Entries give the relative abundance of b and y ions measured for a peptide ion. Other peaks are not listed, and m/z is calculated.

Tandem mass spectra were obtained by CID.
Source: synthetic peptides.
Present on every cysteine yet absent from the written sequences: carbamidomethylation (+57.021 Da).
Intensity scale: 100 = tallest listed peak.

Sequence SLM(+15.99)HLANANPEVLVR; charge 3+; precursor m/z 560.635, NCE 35
```text
175.119 5 (y1)
201.123 2 (b2)
274.187 5 (y2)
335.173 1 (b6 2+)
348.159 19 (b3)
356.721 100 (y6 2+)
387.271 10 (y3)
392.195 3 (b7 2+)
413.743 15 (y7 2+)
427.713 10 (b8 2+)
449.261 3 (y8 2+)
485.218 45 (b4)
486.340 19 (y4)
506.283 4 (y9 2+)
533.261 8 (b10 2+)
541.801 4 (y10 2+)
597.782 8 (b11 2+)
598.302 7 (b5)
615.382 9 (y5)
647.316 10 (b12 2+)
666.873 2 (y12 2+)
669.339 5 (b6)
703.858 4 (b13 2+)
712.435 88 (y6)
740.390 4 (y13 2+)
753.393 4 (b14 2+)
783.382 6 (b7)
826.478 7 (y7)
854.419 10 (b8)
968.462 27 (b9)
```

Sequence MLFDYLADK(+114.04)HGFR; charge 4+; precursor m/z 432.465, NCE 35
```text
245.132 7 (b2)
315.495 6 (y7 3+)
353.189 5 (y8 3+)
379.706 13 (y5 2+)
392.200 2 (b3)
407.544 19 (y9 3+)
437.220 2 (y6 2+)
445.886 1 (y10 3+)
472.738 80 (y7 2+)
494.909 100 (y11 3+)
507.227 5 (b4)
516.268 2 (y4)
529.281 16 (y8 2+)
532.604 69 (y12 3+)
610.812 18 (y9 2+)
668.326 11 (y10 2+)
670.291 13 (b5)
741.860 2 (y11 2+)
783.375 2 (b6)
```

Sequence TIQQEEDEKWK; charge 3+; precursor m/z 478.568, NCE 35
```text
215.139 9 (b2)
417.703 1 (y6 2+)
546.254 5 (y8 2+)
610.283 100 (y9 2+)
666.825 4 (y10 2+)
```

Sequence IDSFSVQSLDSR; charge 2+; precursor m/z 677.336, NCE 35
```text
229.118 7 (b2)
262.151 29 (y2)
316.150 8 (b3)
377.178 32 (y3)
446.230 3 (y8 2+)
463.219 5 (b4)
490.262 19 (y4)
519.764 3 (y9 2+)
550.251 5 (b5)
563.280 34 (y10 2+)
577.294 79 (y5)
620.794 6 (y11 2+)
649.319 24 (b6)
705.353 100 (y6)
777.378 24 (b7)
804.421 39 (y7)
864.410 7 (b8)
891.453 76 (y8)
977.494 12 (b9)
1038.521 17 (y9)
1092.521 19 (b10)
1125.553 28 (y10)
1179.553 2 (b11)
1240.580 4 (y11)
```